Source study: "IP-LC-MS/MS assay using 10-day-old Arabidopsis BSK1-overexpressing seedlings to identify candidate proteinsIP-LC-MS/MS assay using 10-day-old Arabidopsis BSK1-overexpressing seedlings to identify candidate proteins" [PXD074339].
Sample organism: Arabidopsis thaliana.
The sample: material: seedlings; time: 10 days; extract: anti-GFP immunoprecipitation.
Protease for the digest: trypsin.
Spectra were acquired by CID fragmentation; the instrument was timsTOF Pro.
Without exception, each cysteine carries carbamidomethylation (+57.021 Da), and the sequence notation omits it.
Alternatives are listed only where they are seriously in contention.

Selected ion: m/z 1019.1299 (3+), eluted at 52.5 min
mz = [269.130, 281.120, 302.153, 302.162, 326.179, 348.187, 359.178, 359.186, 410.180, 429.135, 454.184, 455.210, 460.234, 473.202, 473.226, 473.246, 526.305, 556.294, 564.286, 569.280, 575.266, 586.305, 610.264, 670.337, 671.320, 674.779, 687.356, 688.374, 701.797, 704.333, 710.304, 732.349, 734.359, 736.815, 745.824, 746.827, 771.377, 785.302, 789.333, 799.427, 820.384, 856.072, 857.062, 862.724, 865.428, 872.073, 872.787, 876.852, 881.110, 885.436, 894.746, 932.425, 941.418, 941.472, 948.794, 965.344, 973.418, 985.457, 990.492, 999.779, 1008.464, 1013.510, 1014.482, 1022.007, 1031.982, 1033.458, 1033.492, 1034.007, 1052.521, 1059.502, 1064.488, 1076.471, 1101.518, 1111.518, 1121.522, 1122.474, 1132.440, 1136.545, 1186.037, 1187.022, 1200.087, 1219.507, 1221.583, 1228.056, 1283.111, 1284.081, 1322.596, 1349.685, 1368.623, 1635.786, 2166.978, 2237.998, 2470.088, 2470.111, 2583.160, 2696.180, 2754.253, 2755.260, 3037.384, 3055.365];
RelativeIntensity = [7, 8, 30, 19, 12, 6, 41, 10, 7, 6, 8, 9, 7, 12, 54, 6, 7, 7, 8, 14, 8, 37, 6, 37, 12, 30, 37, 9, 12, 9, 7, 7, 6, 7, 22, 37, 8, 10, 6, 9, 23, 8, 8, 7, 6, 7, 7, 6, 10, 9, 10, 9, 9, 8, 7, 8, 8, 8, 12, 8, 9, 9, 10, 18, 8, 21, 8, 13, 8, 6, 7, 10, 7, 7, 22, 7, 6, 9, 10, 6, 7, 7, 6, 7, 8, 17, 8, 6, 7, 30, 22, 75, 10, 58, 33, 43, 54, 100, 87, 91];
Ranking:
  HMNADTDYSIAEAAFNKGETAMTINGPW, probability 98%
PTMs: none | Explained intensity: 47% | Cleavages seen: 14 of 27 | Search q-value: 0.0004 | Species: Escherichia coli | Order not shown by the fragments: H1-A4, D5-D7, Y8-A11, F15-E19, P27-W28
Marked peaks: 269.13 int(NGP), 302.15 y2, 359.18 y3, 454.18 b4, 455.21 y4-H2O, 473.23 y4, 569.28 y5-NH3, 586.31 y5, 610.26 b11(2+), 670.34 y6-NH3, 674.78 b12(2+), 687.36 y6, 701.80 b13-NH3(2+), 710.30 b13(2+), 736.82 b14-H2O(2+), 745.82 b14(2+), 785.30 b7, 990.49 y9, 1033.46 b19(2+), 1101.52 y10-H2O, 1219.51 b11, 1283.11 b24-H2O(2+), 1368.62 b26-H2O(2+), 2166.98 b20, 2238.00 b21, 2470.09 b23, 2470.11 y23-NH3, 2583.16 b24, 2754.25 b26, 2755.26 b26 iso1